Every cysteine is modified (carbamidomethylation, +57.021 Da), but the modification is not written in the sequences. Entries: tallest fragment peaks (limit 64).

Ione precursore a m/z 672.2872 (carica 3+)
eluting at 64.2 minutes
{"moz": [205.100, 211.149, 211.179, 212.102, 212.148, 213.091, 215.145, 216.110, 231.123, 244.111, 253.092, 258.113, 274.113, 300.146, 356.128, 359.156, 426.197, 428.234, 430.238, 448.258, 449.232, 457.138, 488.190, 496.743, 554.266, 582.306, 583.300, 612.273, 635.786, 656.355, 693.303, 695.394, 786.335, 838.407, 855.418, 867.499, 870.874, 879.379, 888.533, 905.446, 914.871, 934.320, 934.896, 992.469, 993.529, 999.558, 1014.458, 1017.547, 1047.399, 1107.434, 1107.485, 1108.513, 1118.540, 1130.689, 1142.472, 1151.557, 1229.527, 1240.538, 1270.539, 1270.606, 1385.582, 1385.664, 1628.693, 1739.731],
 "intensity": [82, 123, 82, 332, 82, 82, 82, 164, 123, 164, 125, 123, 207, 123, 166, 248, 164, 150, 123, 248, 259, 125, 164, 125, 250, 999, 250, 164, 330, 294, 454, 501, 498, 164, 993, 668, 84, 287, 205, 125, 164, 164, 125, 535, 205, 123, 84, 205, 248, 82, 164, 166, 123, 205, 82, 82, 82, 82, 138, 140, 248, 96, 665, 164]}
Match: EGAEGWDYDHCLPYFR
P(correct): 99%
Also possible: none
Molecular formula: C91H119N23O28S; Bond coverage: 10 of 15; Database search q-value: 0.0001; Protein's organism: Oncorhynchus mykiss; Precursor neutral mass: 2013.840 Da; Order not fixed by the main ion series: E1-A3, P13-R16
Assignments: 582.31: y4 | 855.42: y6 | 1628.69: y12 | 992.47: y7 | 695.39: y5 | 786.34: y11^2+ | 693.30: y10^2+ | 635.79: y9^2+ | 879.38: y13^2+ | 554.27: y8^2+ | 1385.58: y10 | 838.41: y6-NH3 | 1107.49: y8 | 1739.73: y13-H2O | 253.09: internal-DH | 496.74: y7^2+ | 934.90: y15-NH3^2+ | 258.11: b3 | 870.87: y13-NH3^2+

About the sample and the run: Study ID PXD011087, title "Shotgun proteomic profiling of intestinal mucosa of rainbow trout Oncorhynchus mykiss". Organism: Oncorhynchus mykiss. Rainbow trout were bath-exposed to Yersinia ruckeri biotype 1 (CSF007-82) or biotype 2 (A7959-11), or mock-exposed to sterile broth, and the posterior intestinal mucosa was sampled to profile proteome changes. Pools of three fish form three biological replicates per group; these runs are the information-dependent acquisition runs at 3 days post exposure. Recorded for this sample: material: posterior intestinal mucosa; treatment: Yersinia ruckeri biotype 1 (CSF007-82) bath exposure; time: 3 days post exposure; extract: FASP tryptic digest. Digestion: trypsin. Tandem mass spectra were obtained on TripleTOF 5600.